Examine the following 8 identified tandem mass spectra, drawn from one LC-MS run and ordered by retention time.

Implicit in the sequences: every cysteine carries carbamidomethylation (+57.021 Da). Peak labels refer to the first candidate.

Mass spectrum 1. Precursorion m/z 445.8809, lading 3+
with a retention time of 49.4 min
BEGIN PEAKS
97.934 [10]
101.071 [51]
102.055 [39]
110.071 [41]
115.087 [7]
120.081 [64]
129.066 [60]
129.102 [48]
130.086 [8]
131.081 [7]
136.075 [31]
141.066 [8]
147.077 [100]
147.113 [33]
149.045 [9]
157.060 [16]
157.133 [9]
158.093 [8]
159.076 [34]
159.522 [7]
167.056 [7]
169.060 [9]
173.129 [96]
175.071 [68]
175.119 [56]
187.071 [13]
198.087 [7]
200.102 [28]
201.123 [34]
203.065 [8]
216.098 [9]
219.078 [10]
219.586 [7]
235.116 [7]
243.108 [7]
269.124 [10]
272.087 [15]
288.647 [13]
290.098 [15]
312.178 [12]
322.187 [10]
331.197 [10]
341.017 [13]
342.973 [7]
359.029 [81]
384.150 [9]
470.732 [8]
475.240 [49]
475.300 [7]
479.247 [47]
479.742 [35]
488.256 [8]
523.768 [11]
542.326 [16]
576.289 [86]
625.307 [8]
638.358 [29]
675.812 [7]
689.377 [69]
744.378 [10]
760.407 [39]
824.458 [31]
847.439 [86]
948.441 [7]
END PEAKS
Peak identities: 175.12 is y1, 312.18 is y2, 475.24 is y3, 576.29 is y4, 288.65 is y4²⁺, 689.38 is y5, 760.41 is y6, 847.44 is y7, 488.26 is y8²⁺, 523.77 is y9²⁺, 175.07 is b2, 290.10 is b3, 158.09 is y1-NH3, 479.25 is y8-H2O²⁺, 479.74 is y8-NH3²⁺, 157.06 is b2-H2O, 272.09 is b3-H2O, 147.08 is a2, 131.08 is int SA-CO, 141.07 is int SA-H2O, 159.08 is int SA, 187.07 is int DA, 198.09 is int QS-H2O, 200.10 is int AQ, 203.07 is int SD, 216.10 is int QS, 101.07 is imm Q, 110.07 is imm H, 136.08 is imm Y
Sequence: SSDAQSALTYHR - very strong, 99%
Mods: none; Formula: C55H86N18O21; Precursor mass error: -0.5 ppm; Share of listed intensity explained: 57%

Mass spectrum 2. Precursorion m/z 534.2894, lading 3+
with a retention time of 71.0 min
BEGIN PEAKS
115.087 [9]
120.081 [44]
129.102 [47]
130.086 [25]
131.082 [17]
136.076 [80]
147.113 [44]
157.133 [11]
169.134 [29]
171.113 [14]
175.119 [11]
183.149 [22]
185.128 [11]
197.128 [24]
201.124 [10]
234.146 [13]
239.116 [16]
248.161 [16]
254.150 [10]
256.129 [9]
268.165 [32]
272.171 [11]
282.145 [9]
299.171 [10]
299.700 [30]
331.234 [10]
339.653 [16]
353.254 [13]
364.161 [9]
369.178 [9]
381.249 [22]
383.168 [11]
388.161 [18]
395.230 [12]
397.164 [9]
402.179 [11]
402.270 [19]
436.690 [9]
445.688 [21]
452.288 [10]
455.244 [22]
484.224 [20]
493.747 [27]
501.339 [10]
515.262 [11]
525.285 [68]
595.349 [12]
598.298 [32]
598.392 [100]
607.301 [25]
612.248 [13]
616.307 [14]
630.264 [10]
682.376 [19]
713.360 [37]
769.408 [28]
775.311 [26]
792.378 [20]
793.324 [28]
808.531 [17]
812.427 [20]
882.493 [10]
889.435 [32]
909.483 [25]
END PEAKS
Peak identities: 147.11 is y1, 331.23 is y3, 402.27 is y4, 501.34 is y5, 598.39 is y6, 299.70 is y6²⁺, 808.53 is y8, 793.32 is b7, 397.16 is b7²⁺, 445.69 is b8²⁺, 129.10 is y1-H2O, 130.09 is y1-NH3, 201.12 is y2-NH3, 682.38 is y13-NH3²⁺, 775.31 is b7-H2O, 388.16 is b7-H2O²⁺, 436.69 is b8-H2O²⁺, 268.17 is int PVA, 381.25 is int LPVA, 395.23 is int SPLP, 452.29 is int PVALA, 136.08 is imm Y
Sequence: YGAHNYSPLPVALAK - very strong, 98%
Mods: none; Formula: C75H113N19O20; Precursor mass error: +3.4 ppm; Share of listed intensity explained: 43%

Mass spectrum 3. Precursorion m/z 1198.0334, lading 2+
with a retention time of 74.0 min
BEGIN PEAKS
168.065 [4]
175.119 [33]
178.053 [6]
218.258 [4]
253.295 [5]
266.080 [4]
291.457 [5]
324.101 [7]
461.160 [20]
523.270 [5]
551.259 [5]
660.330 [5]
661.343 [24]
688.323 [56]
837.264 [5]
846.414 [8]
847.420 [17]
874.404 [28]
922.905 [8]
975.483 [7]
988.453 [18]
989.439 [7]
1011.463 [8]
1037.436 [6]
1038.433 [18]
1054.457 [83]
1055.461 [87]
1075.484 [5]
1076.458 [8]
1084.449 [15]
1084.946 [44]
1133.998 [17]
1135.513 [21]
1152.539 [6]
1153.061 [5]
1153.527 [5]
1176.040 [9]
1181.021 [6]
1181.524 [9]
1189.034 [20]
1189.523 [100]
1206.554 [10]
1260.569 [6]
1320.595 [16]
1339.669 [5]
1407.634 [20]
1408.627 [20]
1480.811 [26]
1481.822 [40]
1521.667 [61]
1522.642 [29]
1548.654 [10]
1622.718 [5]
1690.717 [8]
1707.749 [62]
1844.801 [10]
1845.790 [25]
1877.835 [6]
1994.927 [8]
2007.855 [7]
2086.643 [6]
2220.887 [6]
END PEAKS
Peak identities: 175.12 is y1, 661.34 is y5, 847.42 is y6, 975.48 is y7, 1135.51 is y8, 1206.55 is y9, 1320.60 is y10, 1407.63 is y11, 1521.67 is y12, 1707.75 is y13, 1844.80 is y14, 922.91 is y14²⁺, 2007.86 is y15, 1084.45 is y16²⁺, 1134.00 is y17²⁺, 551.26 is b4, 688.32 is b5, 874.40 is b6, 988.45 is b7, 1075.48 is b8, 1189.52 is b9, 1260.57 is b10, 1548.65 is b12, 1054.46 is b16²⁺, 1690.72 is y13-NH3, 523.27 is a4, 660.33 is a5, 1189.03 is precursor-H2O²⁺, 324.10 is int CY, 461.16 is int CYH, 1408.63 is y11 13C
Sequence: KVCYHWNSNACQWNQMIR - very strong, 99%
Mods: only the fixed ones; Formula: C103H151N33O28S3; Precursor mass error: -1.9 ppm; Share of listed intensity explained: 64%

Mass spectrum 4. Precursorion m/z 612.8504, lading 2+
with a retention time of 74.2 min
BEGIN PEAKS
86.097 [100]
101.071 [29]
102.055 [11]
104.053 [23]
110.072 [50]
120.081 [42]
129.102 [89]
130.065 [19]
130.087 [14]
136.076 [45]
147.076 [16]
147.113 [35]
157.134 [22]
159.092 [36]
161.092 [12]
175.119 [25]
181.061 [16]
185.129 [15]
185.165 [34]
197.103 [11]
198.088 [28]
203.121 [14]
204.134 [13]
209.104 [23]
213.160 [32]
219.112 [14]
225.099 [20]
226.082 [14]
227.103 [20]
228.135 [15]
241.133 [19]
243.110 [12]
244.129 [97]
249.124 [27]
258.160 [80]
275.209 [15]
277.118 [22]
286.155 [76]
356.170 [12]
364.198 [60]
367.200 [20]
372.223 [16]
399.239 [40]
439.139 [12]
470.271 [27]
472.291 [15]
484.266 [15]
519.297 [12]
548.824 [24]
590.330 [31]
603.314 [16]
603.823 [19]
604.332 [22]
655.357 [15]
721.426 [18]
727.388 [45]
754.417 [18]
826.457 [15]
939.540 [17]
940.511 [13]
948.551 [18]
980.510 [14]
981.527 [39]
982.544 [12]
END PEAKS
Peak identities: 147.08 is y1, 244.13 is y2, 372.22 is y3, 519.30 is y4, 590.33 is y5, 727.39 is y6, 364.20 is y6²⁺, 826.46 is y7, 939.54 is y8, 470.27 is y8²⁺, 286.16 is b2, 399.24 is b3, 227.10 is y2-NH3, 258.16 is a2, 604.33 is precursor-NH3²⁺, 185.17 is int VL-CO, 209.10 is int HA, 213.16 is int VL, 219.11 is int AF, 356.17 is int HAF, 484.27 is int HAFK, 86.10 is imm L/I, 101.07 is imm Q, 110.07 is imm H, 120.08 is imm F, 159.09 is imm W
Sequence: WVLVHAFKPQ - very strong, 99%
Mods: none; Formula: C61H89N15O12; Precursor mass error: +3.9 ppm; Share of listed intensity explained: 55%

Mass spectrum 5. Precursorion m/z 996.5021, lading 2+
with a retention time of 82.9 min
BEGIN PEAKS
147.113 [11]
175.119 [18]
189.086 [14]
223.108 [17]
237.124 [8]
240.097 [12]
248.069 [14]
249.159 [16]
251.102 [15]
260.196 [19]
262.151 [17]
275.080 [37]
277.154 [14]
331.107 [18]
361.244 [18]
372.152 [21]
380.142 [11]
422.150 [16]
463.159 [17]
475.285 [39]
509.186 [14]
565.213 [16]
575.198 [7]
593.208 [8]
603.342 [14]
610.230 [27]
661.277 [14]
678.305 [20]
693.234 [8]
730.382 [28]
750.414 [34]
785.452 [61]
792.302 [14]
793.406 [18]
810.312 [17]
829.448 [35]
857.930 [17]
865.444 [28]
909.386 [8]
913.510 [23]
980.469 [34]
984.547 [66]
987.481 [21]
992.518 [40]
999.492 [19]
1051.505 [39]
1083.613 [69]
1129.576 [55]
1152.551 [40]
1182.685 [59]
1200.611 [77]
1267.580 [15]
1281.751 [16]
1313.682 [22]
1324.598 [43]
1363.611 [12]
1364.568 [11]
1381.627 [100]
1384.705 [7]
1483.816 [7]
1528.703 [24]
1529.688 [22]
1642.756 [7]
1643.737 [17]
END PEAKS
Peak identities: 175.12 is y1, 262.15 is y2, 785.45 is y7, 913.51 is y8, 984.55 is y9, 1083.61 is y10, 1182.69 is y11, 1281.75 is y12, 1483.82 is y14, 251.10 is b2, 380.14 is b3, 509.19 is b4, 810.31 is b7, 909.39 is b8, 693.23 is b6-H2O, 792.30 is b7-H2O, 223.11 is a2
Sequence: SYEESDVVVAQPVVVESR - very strong, 99%
Mods: none; Formula: C86H138N22O32; Precursor mass error: +2.5 ppm; Share of listed intensity explained: 28%

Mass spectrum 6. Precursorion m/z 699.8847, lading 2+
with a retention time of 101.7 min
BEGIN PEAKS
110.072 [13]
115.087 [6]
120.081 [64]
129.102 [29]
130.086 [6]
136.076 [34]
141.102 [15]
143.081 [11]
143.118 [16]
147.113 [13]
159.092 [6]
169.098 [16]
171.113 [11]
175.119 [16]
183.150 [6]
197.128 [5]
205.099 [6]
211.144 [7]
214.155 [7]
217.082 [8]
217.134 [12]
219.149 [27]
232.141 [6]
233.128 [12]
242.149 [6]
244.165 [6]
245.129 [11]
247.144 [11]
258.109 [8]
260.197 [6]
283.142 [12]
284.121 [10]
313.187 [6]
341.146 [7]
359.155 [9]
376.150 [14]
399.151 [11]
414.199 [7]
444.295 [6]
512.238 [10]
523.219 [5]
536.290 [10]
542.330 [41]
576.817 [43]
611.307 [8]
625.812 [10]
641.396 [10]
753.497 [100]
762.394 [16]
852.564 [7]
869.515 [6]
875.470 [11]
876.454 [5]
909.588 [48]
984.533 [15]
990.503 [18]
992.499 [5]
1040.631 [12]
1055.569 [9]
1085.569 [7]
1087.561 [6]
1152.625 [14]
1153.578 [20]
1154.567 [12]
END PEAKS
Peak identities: 147.11 is y1, 260.20 is y2, 542.33 is y5, 641.40 is y6, 869.52 is y8, 984.53 is y9, 1055.57 is y10, 1152.63 is y11, 576.82 is y11²⁺, 247.14 is b2, 129.10 is y1-H2O, 130.09 is y1-NH3, 219.15 is a2, 283.14 is int PNA, 399.15 is int PADD, 512.24 is int PADDL, 611.31 is int PADDLV, 120.08 is imm F
Sequence: VFPADDLVPNAIK - very strong, 99%
Mods: none; Formula: C65H103N15O19; Precursor mass error: -0.4 ppm; Share of listed intensity explained: 36%

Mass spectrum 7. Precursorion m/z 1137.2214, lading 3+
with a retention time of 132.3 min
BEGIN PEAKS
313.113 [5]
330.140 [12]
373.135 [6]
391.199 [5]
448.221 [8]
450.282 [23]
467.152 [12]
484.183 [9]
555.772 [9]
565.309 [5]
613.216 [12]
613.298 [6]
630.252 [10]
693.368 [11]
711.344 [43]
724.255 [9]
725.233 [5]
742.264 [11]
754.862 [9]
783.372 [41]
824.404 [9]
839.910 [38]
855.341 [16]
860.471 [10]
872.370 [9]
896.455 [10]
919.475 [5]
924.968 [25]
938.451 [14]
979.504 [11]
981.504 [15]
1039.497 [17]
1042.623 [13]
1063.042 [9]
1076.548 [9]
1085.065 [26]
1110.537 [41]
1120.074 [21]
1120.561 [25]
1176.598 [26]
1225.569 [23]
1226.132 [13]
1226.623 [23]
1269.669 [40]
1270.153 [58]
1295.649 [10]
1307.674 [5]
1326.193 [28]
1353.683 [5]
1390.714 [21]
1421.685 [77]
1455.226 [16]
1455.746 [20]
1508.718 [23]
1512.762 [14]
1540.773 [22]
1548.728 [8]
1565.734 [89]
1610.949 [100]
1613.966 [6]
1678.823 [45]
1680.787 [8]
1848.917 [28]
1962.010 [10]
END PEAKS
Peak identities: 450.28 is y3, 565.31 is y4, 693.37 is y5, 824.40 is y6, 938.45 is y7, 1039.50 is y8, 1110.54 is y9, 555.77 is y9²⁺, 1225.57 is y10, 1421.69 is y12, 711.34 is y12²⁺, 1508.72 is y13, 754.86 is y13²⁺, 1565.73 is y14, 783.37 is y14²⁺, 1678.82 is y15, 839.91 is y15²⁺, 896.46 is y16²⁺, 1848.92 is y17, 924.97 is y17²⁺, 1962.01 is y18, 981.50 is y18²⁺, 1063.04 is y19²⁺, 1120.07 is y20²⁺, 1176.60 is y21²⁺, 1226.13 is y22²⁺, 1326.19 is y24²⁺, 1390.71 is y25²⁺, 1455.23 is y26²⁺, 1540.77 is y28²⁺, 330.14 is b3, 630.25 is b6, 872.37 is b8, 313.11 is b3-NH3, 484.18 is b5-NH3, 613.22 is b6-NH3, 742.26 is b7-NH3, 855.34 is b8-NH3, 373.14 is int NEE, 391.20 is int INY, 448.22 is int NYLG
Sequence: SNQGNEELSVINYLGIIGSPVDATNMQDFKR - strong, 90%
Mods: none; Formula: C146H233N41O51S; Precursor mass error: -5.7 ppm; Share of listed intensity explained: 67%

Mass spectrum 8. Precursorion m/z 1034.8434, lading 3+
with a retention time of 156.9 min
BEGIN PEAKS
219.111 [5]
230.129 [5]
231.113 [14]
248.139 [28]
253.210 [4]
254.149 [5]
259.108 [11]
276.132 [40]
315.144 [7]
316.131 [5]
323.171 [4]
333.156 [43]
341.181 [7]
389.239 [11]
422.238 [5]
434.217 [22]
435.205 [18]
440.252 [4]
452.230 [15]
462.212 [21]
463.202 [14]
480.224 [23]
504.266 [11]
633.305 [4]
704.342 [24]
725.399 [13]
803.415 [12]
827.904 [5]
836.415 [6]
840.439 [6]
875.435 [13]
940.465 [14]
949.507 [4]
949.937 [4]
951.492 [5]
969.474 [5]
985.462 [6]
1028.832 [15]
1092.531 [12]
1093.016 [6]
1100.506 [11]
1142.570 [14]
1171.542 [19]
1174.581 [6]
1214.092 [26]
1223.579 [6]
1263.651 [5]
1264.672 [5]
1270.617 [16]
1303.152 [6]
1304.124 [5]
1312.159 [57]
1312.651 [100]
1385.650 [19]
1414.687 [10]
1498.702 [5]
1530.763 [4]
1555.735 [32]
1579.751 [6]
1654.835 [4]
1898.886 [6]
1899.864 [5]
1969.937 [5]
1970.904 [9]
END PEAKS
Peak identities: 389.24 is y3, 504.27 is y4, 633.31 is y5, 704.34 is y6, 803.42 is y7, 940.47 is y8, 1100.51 is y9, 1171.54 is y10, 1270.62 is y11, 1385.65 is y12, 1498.70 is y13, 1555.74 is y14, 1654.84 is y15, 827.90 is y15²⁺, 1898.89 is y17, 949.94 is y17²⁺, 1969.94 is y18, 985.46 is y18²⁺, 1092.53 is y20²⁺, 1214.09 is y23²⁺, 1312.16 is y25²⁺, 276.13 is b2, 333.16 is b3, 480.22 is b4, 1303.15 is y25-H2O²⁺, 259.11 is b2-NH3, 315.14 is b3-H2O, 316.13 is b3-NH3, 462.21 is b4-H2O, 463.20 is b4-NH3, 1530.76 is b15-NH3, 248.14 is a2, 452.23 is a4, 1028.83 is precursor-H2O³⁺, 254.15 is int PVG, 341.18 is int PVGS, 440.25 is int PVGSV, 1312.65 is y25²⁺ 13C
Sequence: QFGFPVGSVTLADEVGLDVACHVAEDLEK - very strong, 99%
Mods: only the fixed ones; Formula: C137H212N34O46S; Precursor mass error: +2.2 ppm; Share of listed intensity explained: 76%

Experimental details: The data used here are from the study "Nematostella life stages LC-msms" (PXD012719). The specimen is from Nematostella vectensis. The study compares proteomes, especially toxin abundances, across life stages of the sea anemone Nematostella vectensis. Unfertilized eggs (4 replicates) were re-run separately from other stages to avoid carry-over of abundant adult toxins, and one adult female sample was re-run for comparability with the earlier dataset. Peptides were produced with trypsin as the protease. Fragmentation: HCD; instrument: Q Exactive.